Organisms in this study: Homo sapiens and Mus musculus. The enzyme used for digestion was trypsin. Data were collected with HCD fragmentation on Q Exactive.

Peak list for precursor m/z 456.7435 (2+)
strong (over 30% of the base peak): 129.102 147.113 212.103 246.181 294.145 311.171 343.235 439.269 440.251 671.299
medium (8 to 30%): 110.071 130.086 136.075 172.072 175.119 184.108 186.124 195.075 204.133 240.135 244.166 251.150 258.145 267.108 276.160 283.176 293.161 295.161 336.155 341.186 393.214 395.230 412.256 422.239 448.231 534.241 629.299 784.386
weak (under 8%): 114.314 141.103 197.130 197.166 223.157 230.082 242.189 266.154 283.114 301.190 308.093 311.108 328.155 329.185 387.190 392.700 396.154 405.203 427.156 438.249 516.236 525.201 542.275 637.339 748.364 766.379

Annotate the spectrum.
ion	m/z
y1	147.113
y2	276.160
y3	405.203
y4	534.241
y5	671.299
y5^2	336.155
y6	784.386
y6^2	392.700
b2	242.189
b5	637.339
b6	766.379
y1-H2O	129.102
y1-NH3	130.086
y2-H2O	258.145
y3-H2O	387.190
y4-H2O	516.236
b6-H2O	748.364
parent-NH3^2	448.231
internal HEE	396.154
internal HEEE	525.201
imm(H)	110.071

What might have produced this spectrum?
KLHEEEK - secure

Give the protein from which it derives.
Intersectin-1 (ITSN1, Q15811, Homo sapiens), residues 675 to 681.